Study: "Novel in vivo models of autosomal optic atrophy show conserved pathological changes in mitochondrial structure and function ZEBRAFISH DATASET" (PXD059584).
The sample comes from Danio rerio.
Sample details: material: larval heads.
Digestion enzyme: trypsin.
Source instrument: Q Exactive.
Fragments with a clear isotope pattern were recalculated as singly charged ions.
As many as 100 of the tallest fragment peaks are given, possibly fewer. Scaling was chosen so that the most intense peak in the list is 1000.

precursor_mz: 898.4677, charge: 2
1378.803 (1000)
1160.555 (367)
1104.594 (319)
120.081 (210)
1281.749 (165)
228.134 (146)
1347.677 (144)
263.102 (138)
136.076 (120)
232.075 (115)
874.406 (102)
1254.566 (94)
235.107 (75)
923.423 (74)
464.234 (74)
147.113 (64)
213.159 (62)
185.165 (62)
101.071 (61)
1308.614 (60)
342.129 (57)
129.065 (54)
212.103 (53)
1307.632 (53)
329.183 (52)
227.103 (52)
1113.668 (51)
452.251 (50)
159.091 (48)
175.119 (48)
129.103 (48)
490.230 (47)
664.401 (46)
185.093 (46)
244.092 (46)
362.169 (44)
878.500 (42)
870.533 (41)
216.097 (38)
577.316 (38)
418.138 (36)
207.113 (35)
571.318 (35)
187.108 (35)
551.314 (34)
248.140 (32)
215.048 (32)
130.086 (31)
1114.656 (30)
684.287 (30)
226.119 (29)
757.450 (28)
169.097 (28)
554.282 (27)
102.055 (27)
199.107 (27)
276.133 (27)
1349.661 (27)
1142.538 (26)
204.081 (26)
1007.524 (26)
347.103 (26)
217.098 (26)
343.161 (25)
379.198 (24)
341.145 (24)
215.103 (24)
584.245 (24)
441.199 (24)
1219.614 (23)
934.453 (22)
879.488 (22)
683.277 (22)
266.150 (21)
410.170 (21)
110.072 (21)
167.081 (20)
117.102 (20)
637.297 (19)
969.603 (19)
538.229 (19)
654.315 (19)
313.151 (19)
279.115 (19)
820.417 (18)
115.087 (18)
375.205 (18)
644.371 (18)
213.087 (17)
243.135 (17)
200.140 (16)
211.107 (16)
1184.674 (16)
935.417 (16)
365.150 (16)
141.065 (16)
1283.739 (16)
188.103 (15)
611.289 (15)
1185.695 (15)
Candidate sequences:
1. AC(+57.02)ADPPAGSVILLENLR (99%)
Modifications: carbamidomethylation on C2
Elemental formula: C77H130N22O25S
Theoretical neutral mass: 1794.9298 Da
Error: -5.0 ppm
Backbone bonds with an ion: 9 of 16
Protein: Phosphoglycerate kinase (pgk1, Q7ZV29)
Protein's organism: Danio rerio
Ions assigned: imm(E) = 102.055, y1 = 175.119, a2 = 204.081, internal AGS = 216.097, internal PAG = 226.119, b2 = 232.075, internal PPA = 266.150, internal PAGS = 313.151, internal C(+57.02)AD = 347.103, b4 = 418.138, y5 = 644.371, b7 = 683.277, y6 = 757.450, y7 = 870.533, y8 = 969.603, y10 = 1113.668, y12 = 1281.749, y13 = 1378.803